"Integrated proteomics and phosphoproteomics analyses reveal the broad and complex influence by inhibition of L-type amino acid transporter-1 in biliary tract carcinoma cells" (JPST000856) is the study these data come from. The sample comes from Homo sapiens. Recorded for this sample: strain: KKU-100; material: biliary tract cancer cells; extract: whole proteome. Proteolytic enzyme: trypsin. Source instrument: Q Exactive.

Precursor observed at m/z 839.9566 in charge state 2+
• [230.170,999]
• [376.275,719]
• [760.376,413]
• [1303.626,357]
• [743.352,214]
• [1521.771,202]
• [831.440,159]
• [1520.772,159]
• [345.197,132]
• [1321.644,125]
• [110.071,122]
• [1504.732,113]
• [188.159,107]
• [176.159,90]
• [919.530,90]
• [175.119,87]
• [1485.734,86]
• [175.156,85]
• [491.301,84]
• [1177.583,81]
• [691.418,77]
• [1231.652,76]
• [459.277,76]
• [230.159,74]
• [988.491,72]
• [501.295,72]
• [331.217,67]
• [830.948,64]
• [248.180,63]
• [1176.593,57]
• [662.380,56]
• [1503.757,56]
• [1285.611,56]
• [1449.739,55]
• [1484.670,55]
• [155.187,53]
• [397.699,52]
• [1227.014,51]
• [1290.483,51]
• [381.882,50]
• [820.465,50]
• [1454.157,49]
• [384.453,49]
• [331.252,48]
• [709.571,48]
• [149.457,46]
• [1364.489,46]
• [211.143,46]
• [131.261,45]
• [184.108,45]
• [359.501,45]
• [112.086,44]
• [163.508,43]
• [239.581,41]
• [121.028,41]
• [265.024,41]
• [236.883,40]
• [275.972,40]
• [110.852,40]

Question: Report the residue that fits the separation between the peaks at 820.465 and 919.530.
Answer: The residue matching the gap of 99.065 is valine (V), residue mass 99.068.

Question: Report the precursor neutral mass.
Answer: 1677.899 Da, i.e. (m/z − 1.00728) × 2.

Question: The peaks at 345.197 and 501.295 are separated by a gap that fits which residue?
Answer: Peak-to-peak difference 156.098; matches arginine (R), residue mass 156.101.

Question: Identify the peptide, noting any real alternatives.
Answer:
#1 (tmt)-DRGSDVESLDK(tmt) 99%

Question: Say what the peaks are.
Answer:
376.275	y1 +K(tmt)
491.301	y2 +D
691.418	y4 +SL
820.465	y5 +E
919.530	y6 +V
345.197	b1 +(tmt)-D
501.295	b2 +R
760.376	b5 +GSD
988.491	b7 +VE
1303.626	b10 +SLD
743.352	b5-NH3
1285.611	b10-H2O
830.948	prec-H2O²⁺
831.440	prec-NH3²⁺
112.086	imm(R-NH3)
230.170	tag ion